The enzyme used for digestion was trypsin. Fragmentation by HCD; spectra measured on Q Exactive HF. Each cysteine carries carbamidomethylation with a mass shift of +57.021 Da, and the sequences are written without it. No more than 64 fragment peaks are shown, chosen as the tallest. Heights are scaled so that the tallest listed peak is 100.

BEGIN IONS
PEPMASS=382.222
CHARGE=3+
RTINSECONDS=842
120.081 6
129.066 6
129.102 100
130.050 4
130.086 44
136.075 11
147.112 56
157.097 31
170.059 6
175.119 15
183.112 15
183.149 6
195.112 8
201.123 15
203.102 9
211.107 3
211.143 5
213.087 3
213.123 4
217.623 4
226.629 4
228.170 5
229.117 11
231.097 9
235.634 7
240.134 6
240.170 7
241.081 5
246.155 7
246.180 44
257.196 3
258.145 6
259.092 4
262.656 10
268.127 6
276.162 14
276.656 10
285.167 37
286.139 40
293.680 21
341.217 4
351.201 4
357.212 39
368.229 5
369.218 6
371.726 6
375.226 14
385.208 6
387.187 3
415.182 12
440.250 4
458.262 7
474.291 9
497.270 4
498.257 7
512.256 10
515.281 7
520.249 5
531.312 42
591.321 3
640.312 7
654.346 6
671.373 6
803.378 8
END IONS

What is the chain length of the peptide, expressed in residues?
Its length is 10 residues.

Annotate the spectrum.
129.102 → b2(2+)
147.112 → y1
130.086 → y1-17
246.180 → y2
531.312 → y5
286.139 → int EVG
357.212 → y3-18
157.097 → int VG
201.123 → int EV-28
375.226 → y3
415.182 → int EEVG
229.117 → int EV
474.291 → y4
231.097 → int EE-28
240.170 → b2-17
498.257 → b4-17
515.281 → b4
671.373 → b6
385.208 → int EVGV
654.346 → b6-17
258.145 → b4(2+)
268.127 → int EVG-18
228.170 → y2-18
241.081 → int EE-18
368.229 → b3-18
259.092 → int EE
497.270 → b4-18
257.196 → b2
387.187 → int KEE
211.107 → int EV-18

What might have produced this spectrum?
KKEEVGVEVK (99%)

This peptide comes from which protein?
F-box only protein 21 (Fbxo21, Q8VDH1), residues 482 to 491.

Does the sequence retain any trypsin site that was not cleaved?
2; cleavage was missed after K1 and K2.